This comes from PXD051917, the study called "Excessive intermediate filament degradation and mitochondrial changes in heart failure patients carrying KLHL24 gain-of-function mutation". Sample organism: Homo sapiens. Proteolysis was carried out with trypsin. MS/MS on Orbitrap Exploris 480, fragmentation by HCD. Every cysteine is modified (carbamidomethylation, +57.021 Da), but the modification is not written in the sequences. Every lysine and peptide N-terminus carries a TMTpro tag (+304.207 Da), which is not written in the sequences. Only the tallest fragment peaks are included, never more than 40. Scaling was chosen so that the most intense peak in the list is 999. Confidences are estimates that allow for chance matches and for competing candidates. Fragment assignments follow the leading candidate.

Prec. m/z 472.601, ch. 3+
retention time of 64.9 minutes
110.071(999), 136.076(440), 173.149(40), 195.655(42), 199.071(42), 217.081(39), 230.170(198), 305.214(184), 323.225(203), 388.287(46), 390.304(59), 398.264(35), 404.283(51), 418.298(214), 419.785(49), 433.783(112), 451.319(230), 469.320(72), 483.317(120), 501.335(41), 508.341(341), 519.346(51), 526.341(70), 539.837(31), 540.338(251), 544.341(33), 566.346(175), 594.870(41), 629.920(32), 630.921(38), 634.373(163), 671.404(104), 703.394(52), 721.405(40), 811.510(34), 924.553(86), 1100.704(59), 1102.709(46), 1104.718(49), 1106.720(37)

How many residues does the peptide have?
7 residues.

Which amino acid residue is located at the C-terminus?
The residue is lysine (K).

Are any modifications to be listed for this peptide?
Modifications to report: none.

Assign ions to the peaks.
m/z 451.32: y1 +K
m/z 566.35: y2 +D
m/z 418.30: b1 +I
m/z 519.35: b2 +T
m/z 634.37: b3 +D
m/z 721.41: b4 +S
m/z 501.34: b2-H2O
m/z 703.39: b4-H2O
m/z 390.30: a1
m/z 305.21: whole tag

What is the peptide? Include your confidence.
ITDSEDK - firm